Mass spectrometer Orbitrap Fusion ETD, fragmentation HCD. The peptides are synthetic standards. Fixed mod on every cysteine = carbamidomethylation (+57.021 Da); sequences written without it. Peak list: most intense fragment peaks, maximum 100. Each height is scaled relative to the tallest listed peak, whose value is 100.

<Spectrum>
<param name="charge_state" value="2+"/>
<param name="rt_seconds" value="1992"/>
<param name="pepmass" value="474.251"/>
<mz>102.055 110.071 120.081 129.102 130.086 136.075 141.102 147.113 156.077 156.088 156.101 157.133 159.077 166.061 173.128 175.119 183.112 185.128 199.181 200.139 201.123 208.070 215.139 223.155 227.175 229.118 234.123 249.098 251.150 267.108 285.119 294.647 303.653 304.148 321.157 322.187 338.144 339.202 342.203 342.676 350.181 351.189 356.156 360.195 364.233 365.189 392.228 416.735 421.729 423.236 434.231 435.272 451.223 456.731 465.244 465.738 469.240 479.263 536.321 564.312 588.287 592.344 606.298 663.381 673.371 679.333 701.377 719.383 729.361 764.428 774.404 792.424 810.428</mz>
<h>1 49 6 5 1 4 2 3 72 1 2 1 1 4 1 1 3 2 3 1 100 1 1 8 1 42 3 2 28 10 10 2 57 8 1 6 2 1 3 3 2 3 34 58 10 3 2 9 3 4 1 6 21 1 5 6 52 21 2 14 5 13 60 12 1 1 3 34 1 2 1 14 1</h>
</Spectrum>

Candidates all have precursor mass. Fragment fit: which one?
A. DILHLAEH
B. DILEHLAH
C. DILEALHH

The answer is A, DILHLAEH.

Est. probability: 99%
Annotated peaks:
156.077,y1
285.119,y2
356.156,y3
469.240,y4
606.298,y5
303.653,y5^2
719.383,y6
360.195,y6^2
416.735,y7^2
229.118,b2
342.203,b3
479.263,b4
592.344,b5
663.381,b6
792.424,b7
267.108,y2-H2O
338.144,y3-H2O
451.223,y4-H2O
588.287,y5-H2O
294.647,y5-H2O^2
701.377,y6-H2O
351.189,y6-H2O^2
201.123,a2
764.428,a7
465.244,precursor-H2O^2
465.738,precursor-NH3^2
157.133,int(LA-CO)
185.128,int(LA)
199.181,int(IL-CO)
223.155,int(LH-CO)
227.175,int(IL)
251.150,int(LH)
322.187,int(HLA)
364.233,int(ILH)
435.272,int(LHLA)
102.055,immonium E
110.071,immonium H